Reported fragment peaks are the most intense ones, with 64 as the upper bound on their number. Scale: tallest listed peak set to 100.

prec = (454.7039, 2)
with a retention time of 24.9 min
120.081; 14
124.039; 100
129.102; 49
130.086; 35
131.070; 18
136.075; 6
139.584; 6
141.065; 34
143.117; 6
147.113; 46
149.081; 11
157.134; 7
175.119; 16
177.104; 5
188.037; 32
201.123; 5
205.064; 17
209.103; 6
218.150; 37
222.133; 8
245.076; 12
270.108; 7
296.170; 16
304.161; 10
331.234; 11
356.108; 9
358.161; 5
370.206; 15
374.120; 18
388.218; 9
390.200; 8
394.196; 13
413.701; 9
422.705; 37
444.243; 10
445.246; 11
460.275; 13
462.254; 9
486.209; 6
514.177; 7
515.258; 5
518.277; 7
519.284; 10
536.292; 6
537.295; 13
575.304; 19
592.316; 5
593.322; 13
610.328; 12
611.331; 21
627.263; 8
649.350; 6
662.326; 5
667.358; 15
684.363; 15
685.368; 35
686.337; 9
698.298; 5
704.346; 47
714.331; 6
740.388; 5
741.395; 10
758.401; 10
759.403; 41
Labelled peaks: 129.102 is y(1)-H2O, 130.086 is y(1)-NH3, 141.065 is b(2)-CH4SO, 147.113 is y(1), 201.123 is y(2)-NH3, 205.064 is b(2), 218.150 is y(2), 270.108 is b(3)-CH4SO, 331.234 is y(3), 356.108 is internal EDE-H2O, 358.161 is internal DEL, 374.120 is internal EDE, 422.705 is p-CH4SO(2+), 460.275 is y(4), 514.177 is b(5)-CH4SO, 575.304 is y(5), 627.263 is b(6)-CH4SO, 686.337 is y(6)-H2O, 698.298 is b(7)-CH4SO, 704.346 is y(6)
Best hit: GM[Oxidation]EDELAK, probability 0.99
Elemental formula: C36H61N9O16S | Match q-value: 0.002 | Protein: 33 kDa subunit of oxygen evolving system of photosystem II (AXG93_4295s1910, A0A176WD99) | Order not shown by the fragments: G1-M2

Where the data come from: The sample was prepared from Marchantia polymorpha. Cleaved with trypsin. Which instrument and fragmentation? Orbitrap Exploris 480 and HCD.